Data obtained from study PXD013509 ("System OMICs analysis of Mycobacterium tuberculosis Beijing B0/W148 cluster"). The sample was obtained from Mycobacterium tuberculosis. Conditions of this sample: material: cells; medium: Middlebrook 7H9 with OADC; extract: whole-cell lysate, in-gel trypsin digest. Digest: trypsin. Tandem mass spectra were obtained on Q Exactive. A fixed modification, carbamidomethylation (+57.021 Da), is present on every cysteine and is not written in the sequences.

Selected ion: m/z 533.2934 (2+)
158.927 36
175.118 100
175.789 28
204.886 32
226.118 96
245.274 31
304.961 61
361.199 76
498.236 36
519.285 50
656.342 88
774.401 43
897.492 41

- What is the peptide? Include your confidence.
  APGAIHGTSVR
How sure: near certain, 99%

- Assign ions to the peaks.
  [(175.118, "y1 +R"), (519.285, "y5"), (656.342, "y6 +H"), (897.492, "y9 +GAI"), (226.118, "b3 +APG"), (774.401, "b9-H2O")]

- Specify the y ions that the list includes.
  y1, y5, y6 and y9.